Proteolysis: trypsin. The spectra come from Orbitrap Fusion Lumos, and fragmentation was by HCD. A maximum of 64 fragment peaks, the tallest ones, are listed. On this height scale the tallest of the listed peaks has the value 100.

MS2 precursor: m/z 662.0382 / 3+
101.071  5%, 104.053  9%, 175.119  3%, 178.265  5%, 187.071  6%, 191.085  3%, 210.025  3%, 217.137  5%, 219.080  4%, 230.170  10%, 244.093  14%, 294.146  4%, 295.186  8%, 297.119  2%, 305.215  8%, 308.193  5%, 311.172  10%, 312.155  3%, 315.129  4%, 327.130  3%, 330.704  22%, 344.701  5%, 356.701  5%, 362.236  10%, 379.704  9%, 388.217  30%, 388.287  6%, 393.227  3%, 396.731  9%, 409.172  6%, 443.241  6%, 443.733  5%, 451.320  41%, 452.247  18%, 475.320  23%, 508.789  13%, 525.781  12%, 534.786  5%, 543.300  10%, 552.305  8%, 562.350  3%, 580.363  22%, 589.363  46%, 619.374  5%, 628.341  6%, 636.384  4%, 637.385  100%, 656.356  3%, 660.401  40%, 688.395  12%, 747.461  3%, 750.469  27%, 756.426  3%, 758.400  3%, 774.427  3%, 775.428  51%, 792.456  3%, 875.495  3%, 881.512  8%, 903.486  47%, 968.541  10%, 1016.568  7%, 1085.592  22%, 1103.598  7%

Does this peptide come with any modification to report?
Yes. Present: a TMTpro tag on the N-terminus and a TMTpro tag on K13.

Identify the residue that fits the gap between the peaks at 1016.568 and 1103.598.
They sit 87.030 apart, and that matches serine (S) (residue mass 87.032).

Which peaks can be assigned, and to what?
451.320: y1 +K(+304.21), 580.363: y2 +E, 637.385: y3 +G, 750.469: y4 +L, 881.512: y5 +M, 968.541: y6 +S, 362.236: b1 +(+304.21)-G, 475.320: b2 +L, 589.363: b3 +N, 660.401: b4 +A, 775.428: b5 +D, 903.486: b6 +Q, 1016.568: b7 +L, 1103.598: b8 +S, 562.350: y2-H2O, 619.374: y3-H2O, 758.400: b5-NH3, 1085.592: b8-H2O, 875.495: a6, 187.071: internal AD, 191.085: internal SM-CO, 219.080: internal SM, 244.093: internal DQ, 315.129: internal ADQ, 101.071: imm. Q, 104.053: imm. M, 305.215: tag ion

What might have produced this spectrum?
(+304.21)-GLNADQLSMLGEK(+304.21) - confident, 99%